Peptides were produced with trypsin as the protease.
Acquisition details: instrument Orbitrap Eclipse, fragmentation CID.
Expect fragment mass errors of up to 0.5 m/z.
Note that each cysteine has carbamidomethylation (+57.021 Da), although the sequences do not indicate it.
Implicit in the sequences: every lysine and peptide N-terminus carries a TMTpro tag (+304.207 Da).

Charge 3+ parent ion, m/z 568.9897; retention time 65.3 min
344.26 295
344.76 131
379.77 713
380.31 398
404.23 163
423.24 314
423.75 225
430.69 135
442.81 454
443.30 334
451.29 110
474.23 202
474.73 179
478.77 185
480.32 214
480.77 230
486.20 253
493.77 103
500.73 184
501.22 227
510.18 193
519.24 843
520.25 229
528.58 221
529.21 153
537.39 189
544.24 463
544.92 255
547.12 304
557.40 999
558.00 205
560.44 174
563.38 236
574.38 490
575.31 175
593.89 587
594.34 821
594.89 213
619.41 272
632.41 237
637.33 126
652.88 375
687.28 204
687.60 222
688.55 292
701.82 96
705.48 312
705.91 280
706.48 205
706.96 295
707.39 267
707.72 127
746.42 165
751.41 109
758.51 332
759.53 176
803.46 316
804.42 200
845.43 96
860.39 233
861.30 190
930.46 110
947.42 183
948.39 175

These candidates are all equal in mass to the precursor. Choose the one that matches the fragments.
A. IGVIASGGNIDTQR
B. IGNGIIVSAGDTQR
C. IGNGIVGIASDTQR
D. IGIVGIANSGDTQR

(A)

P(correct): 0.99
Assignments: 404.23 y(3)+; 519.24 y(4)+; 632.41 y(5)+; 746.42 y(6)+; 803.46 y(7)+; 860.39 y(8)+; 430.69 y(8)++; 947.42 y(9)+; 474.23 y(9)++; 574.38 b(3)+; 758.51 b(5)+; 480.32 b(8)++; 537.39 b(9)++; 594.34 b(10)++; 701.82 b(12)++; 442.81 b(7)-H2O++; 520.25 y(4)+ 13C; 575.31 b(3)+ 13C; 759.53 b(5)+ 13C; 804.42 y(7)+ 13C